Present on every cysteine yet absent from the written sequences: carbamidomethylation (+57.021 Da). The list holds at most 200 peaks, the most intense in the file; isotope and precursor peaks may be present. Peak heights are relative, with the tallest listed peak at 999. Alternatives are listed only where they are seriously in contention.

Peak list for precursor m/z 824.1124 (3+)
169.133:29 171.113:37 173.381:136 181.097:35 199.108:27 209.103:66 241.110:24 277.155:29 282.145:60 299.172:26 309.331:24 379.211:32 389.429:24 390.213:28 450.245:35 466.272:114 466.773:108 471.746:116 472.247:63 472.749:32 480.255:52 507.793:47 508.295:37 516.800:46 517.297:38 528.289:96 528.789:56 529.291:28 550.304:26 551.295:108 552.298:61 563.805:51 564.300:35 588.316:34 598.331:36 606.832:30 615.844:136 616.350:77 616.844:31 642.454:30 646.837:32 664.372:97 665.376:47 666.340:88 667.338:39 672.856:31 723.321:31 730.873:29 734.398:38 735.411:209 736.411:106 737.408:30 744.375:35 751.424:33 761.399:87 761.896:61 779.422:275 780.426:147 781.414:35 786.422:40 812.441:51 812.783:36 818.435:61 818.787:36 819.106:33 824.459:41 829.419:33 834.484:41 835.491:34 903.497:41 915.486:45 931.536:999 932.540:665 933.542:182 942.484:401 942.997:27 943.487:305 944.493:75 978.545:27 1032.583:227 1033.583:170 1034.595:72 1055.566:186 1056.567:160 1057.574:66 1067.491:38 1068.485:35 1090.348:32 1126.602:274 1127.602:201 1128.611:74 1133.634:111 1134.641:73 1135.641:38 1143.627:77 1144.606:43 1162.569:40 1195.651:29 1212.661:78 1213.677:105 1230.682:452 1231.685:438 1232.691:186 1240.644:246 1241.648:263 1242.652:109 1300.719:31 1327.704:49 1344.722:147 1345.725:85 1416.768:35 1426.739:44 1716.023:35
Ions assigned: 450.245 (y(3) +FQR); 551.295 (y(4) +T); 664.372 (y(5) +L); 735.411 (y(6) +A); 834.484 (y(7) +V); 931.536 (y(8) +P); 466.272 (y(8)^2); 1032.583 (y(9) +T); 516.800 (y(9)^2); 1133.634 (y(10) +T); 1230.682 (y(11) +P); 615.844 (y(11)^2); 1344.722 (y(12) +N); 209.103 (b(2) +AH); 379.211 (b(4) +GL); 480.255 (b(5) +T); 666.340 (b(6) +W); 779.422 (b(7) +L); 390.213 (b(7)^2); 942.484 (b(8) +Y); 471.746 (b(8)^2); 1055.566 (b(9) +L); 528.289 (b(9)^2); 1126.602 (b(10) +A); 563.805 (b(10)^2); 1240.644 (b(11) +N); 507.793 (y(9)-H2O^2); 1212.661 (y(11)-H2O); 606.832 (y(11)-H2O^2); 1327.704 (y(12)-NH3); 761.399 (b(7)-H2O); 751.424 (a(7)); 818.435 (parent-NH3^3); 171.113 (int. GL); 181.097 (int. PT-H2O); 199.108 (int. PT); 277.155 (int. LY); 299.172 (int. LAN); 466.773 (y(8)^2 M+1); 472.247 (b(8)^2 M+1); 472.749 (b(8)^2 M+2); 508.295 (y(9)-H2O^2 M+1); 517.297 (y(9)^2 M+1); 528.789 (b(9)^2 M+1); 529.291 (b(9)^2 M+2); 552.298 (y(4) M+1); 616.350 (y(11)^2 M+1); 665.376 (y(5) M+1); 667.338 (b(6) M+1); 736.411 (y(6) M+1); 737.408 (y(6) M+2); 780.426 (b(7) M+1); 835.491 (y(7) M+1); 932.540 (y(8) M+1); 933.542 (y(8) M+2); 943.487 (b(8) M+1); 944.493 (b(8) M+2); 1033.583 (y(9) M+1); 1034.595 (y(9) M+2); 1056.567 (b(9) M+1); 1057.574 (b(9) M+2); 1127.602 (b(10) M+1); 1128.611 (b(10) M+2); 1134.641 (y(10) M+1); 1135.641 (y(10) M+2); 1231.685 (y(11) M+1); 1232.691 (y(11) M+2); 1241.648 (b(11) M+1); 1242.652 (b(11) M+2); 1345.725 (y(12) M+1)
Ranking:
- AHGLTWLYLANPTTPVALTFQR: almost certain, 99%
Modified residues: none
Calculated mass: 2469.3169 Da
Precursor error: -0.6 ppm
Explained intensity: 84%
Bonds covered: 17 of 21
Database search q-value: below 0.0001
From protein: Transport permease protein (tagG, A0A0D8FUZ5)
Protein's organism: Ferrimicrobium acidiphilum
Precursor neutral mass: 2469.315 Da
Order not fixed by the main ion series: A1-H2, G3-L4, F20-R22

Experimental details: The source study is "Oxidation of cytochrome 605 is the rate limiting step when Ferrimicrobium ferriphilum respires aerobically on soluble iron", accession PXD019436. Sample: Ferrimicrobium acidiphilum DSM 19497. Sample details: strain: DSM 19497; material: cells. Proteins were subjected to digestion with trypsin. The instrument was Orbitrap Fusion, and the fragmentation method was HCD.